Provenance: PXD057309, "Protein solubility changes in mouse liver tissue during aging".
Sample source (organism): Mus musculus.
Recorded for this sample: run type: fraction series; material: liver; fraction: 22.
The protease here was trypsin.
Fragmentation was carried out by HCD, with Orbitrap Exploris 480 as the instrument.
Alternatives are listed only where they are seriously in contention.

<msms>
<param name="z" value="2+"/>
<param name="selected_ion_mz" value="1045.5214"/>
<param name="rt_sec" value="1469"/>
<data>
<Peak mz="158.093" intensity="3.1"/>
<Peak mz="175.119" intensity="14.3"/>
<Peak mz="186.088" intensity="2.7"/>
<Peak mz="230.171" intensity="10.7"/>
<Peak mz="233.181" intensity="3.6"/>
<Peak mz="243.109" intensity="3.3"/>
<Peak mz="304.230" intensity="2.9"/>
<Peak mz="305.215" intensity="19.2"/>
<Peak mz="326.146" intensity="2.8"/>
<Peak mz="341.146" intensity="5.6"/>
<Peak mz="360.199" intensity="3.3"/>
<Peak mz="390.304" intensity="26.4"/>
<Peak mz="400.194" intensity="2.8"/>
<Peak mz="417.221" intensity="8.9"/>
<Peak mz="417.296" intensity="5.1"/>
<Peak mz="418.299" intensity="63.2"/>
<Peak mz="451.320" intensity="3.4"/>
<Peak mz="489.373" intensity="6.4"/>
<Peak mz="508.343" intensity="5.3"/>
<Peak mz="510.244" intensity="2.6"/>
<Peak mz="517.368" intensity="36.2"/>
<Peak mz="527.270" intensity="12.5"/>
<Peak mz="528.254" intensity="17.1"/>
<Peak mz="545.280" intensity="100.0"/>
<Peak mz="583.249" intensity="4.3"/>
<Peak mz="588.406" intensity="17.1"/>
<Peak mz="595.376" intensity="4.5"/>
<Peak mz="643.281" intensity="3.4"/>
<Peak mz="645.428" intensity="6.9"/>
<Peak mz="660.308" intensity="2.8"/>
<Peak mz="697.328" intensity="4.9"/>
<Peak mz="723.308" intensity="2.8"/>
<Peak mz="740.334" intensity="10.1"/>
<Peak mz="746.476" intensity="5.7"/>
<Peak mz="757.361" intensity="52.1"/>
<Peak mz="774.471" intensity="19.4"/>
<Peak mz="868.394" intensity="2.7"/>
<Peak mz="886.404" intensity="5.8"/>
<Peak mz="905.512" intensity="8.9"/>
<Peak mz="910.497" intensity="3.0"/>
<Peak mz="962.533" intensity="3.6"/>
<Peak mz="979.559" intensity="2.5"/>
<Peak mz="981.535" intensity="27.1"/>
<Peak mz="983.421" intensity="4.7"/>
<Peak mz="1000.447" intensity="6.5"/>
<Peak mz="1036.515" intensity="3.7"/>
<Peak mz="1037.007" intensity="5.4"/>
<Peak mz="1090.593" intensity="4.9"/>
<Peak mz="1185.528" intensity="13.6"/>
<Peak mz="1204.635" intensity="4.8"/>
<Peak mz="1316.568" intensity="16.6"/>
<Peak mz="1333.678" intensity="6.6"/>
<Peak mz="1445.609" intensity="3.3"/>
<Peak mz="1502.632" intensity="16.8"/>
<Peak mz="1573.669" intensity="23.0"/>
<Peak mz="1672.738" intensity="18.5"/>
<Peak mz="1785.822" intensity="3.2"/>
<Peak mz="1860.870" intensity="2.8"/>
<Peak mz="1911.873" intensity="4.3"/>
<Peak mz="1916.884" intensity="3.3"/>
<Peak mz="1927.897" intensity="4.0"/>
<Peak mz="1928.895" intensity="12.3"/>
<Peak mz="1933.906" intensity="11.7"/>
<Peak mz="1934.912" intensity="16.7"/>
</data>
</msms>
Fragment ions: y1-NH3 at 158.093; y1 at 175.119; int GQ at 186.088; int QN at 243.109; cleaved tag at 305.215; int NEP at 341.146; y3 at 360.199; a1 at 390.304; y4-NH3 at 400.194; y4 at 417.221; b1 at 418.299; a2 at 489.373; b2 at 517.368; y5-NH3 at 528.254; y5 at 545.280; int PDQGGQ at 583.249; b3 at 588.406; y6-NH3 at 643.281; b4 at 645.428; y6 at 660.308; y13++ at 723.308; y7-NH3 at 740.334; a5 at 746.476; y7 at 757.361; b5 at 774.471; y8-H2O at 868.394; y8 at 886.404; b6 at 905.512; b7 at 962.533; y9-NH3 at 983.421; y9 at 1000.447; precursor-H2O++ at 1036.515; precursor-NH3++ at 1037.007; b8 at 1090.593; y11 at 1185.528; b9 at 1204.635; y12 at 1316.568; b10 at 1333.678; y13 at 1445.609; y14 at 1502.632; y15 at 1573.669; y16 at 1672.738
Peptide candidates:
- [+304.2071]-LVAGEMGQNEPDQGGQR, almost certain
Error: +4.8 ppm | Matched intensity: 80% | Backbone bonds with an ion: 15 of 16 | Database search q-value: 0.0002 | Protein: 3-hydroxyacyl-CoA dehydrogenase type-2 (Hsd17b10, O08756) | Protein positions: 131-147 | Protein's organism: Mus musculus | Observed mass: 2089.028 Da | Order not fixed by the main ion series: G15-Q16